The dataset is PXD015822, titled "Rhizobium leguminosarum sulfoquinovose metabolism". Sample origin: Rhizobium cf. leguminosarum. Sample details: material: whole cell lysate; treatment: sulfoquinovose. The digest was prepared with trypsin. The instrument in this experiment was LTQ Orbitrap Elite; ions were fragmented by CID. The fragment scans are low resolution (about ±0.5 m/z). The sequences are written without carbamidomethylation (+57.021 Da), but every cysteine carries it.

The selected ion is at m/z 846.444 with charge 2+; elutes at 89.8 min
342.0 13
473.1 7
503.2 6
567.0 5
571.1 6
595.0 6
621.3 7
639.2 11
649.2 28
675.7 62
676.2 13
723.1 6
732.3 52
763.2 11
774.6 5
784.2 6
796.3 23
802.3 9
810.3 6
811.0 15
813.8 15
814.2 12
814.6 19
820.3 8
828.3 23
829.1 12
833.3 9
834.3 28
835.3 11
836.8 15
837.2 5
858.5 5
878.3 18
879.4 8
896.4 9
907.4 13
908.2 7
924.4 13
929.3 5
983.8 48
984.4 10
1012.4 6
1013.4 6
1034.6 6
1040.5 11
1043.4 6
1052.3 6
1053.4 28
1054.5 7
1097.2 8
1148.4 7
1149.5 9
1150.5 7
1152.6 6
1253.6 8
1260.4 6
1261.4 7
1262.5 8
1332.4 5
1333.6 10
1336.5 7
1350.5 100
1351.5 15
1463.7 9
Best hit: PMLPTVEQFPYTLR
Estimated probability: 99%
Close rivals: none found
Modified residues: none | Share of listed intensity explained: 51% | Measured neutral mass: 1690.873 Da | Residues whose order the peaks leave open: P1-M2, P10-R14
Fragment matches:
342.0 13 b3
473.1 7 n/a
503.2 6 n/a
567.0 5 n/a
571.1 6 n/a
595.0 6 n/a
621.3 7 b6-H2O
639.2 11 b6
649.2 28 y5
675.7 62 y11(2+)
676.2 13 n/a
723.1 6 n/a
732.3 52 y12(2+)
763.2 11 n/a
774.6 5 n/a
784.2 6 n/a
796.3 23 y6
802.3 9 n/a
810.3 6 n/a
811.0 15 n/a
813.8 15 n/a
814.2 12 n/a
814.6 19 n/a
820.3 8 n/a
828.3 23 n/a
829.1 12 n/a
833.3 9 n/a
834.3 28 n/a
835.3 11 n/a
836.8 15 n/a
837.2 5 precursor-H2O(2+)
858.5 5 n/a
878.3 18 b8-H2O
879.4 8 n/a
896.4 9 b8
907.4 13 y7-NH3
908.2 7 y7-NH3+i
924.4 13 y7
929.3 5 n/a
983.8 48 n/a
984.4 10 n/a
1012.4 6 n/a
1013.4 6 n/a
1034.6 6 n/a
1040.5 11 n/a
1043.4 6 b9
1052.3 6 n/a
1053.4 28 y8
1054.5 7 y8+i
1097.2 8 n/a
1148.4 7 n/a
1149.5 9 n/a
1150.5 7 n/a
1152.6 6 y9
1253.6 8 y10
1260.4 6 n/a
1261.4 7 n/a
1262.5 8 n/a
1332.4 5 n/a
1333.6 10 y11-NH3
1336.5 7 n/a
1350.5 100 y11
1351.5 15 y11+i
1463.7 9 y12